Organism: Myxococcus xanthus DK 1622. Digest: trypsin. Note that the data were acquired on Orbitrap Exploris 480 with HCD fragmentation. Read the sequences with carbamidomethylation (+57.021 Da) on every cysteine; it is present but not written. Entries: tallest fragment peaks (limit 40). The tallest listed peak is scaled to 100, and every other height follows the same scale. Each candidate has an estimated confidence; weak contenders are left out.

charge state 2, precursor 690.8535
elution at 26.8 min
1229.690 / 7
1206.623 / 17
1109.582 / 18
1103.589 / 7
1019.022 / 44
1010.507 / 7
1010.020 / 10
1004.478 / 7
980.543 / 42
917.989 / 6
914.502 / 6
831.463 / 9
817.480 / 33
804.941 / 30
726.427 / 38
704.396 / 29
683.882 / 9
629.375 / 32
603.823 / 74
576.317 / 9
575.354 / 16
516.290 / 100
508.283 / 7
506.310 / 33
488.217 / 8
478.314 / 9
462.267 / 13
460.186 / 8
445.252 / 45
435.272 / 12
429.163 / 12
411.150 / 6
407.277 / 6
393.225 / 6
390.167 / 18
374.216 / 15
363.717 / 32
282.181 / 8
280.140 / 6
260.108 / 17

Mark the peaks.
462.27 = y4+ | 575.35 = y5+ +L | 704.40 = y6+ +E | 817.48 = y7+ +L | 980.54 = y8+ +Y | 1109.58 = y9+ +E | 603.82 = y10++ +P | 390.17 = int PEY

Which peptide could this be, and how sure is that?
1. SSPEYLELSSLR	0.99

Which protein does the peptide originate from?
DNA gyrase subunit B (gyrB, Q1DFM8), residues 694 to 705.